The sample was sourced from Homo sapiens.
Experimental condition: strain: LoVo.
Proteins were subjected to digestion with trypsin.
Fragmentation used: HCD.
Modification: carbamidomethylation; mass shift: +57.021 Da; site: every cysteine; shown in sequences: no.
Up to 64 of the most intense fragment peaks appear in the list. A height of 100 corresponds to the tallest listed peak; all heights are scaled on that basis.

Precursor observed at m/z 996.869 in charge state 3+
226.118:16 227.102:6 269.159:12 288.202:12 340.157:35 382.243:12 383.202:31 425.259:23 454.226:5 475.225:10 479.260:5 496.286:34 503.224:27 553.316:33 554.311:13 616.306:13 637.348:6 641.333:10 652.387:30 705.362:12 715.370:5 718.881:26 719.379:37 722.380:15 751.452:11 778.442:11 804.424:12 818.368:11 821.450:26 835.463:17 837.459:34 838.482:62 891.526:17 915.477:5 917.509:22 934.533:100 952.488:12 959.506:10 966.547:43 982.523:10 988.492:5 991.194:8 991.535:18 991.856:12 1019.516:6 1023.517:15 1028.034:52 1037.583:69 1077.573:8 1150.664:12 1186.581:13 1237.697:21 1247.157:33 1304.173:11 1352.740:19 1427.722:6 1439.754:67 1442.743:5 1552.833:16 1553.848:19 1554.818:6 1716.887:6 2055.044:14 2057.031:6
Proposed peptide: [Carbamyl]-IPKNPELVPQNYISDSLAQSVVQHLR (very strong)
Elemental formula: C132H214N38O41
Intensity explained: 79%
Bonds covered: 20 of 25
From protein: von Willebrand factor A domain-containing protein 8 (VWA8, A3KMH1)
Residues: 69-94
Protein's organism: Homo sapiens
Neutral mass: 2987.585 Da
Order not fixed by the main ion series: I1-K3, P5-E6, P9-Q10, L25-R26
Explained peaks:
226.118: PQ internal
227.102: PE internal
288.202: y(2)
340.157: PQN internal
382.243: b(3)
425.259: y(3)
454.226: NPEL internal
479.260: b(4)-NH3
496.286: b(4)
503.224: PQNY internal
553.316: y(4)
616.306: PQNYI internal
637.348: b(11)²⁺
652.387: y(5)
705.362: b(6)-NH3
718.881: b(12)²⁺
719.379: b(12)²⁺+i
722.380: b(6)
751.452: y(6)
821.450: y(7)-NH3
835.463: b(7)
838.482: y(7)
915.477: y(16)²⁺
917.509: b(8)-NH3
934.533: b(8)
966.547: y(8)
991.194: p-NH3³⁺
991.535: p-NH3³⁺+i
1019.516: y(18)-NH3²⁺
1028.034: y(18)²⁺
1037.583: y(9)
1077.573: y(19)²⁺
1150.664: y(10)
1237.697: y(11)
1247.157: y(22)²⁺
1304.173: y(23)²⁺
1352.740: y(12)
1439.754: y(13)
1552.833: y(14)
1553.848: y(14)+i
2055.044: y(18)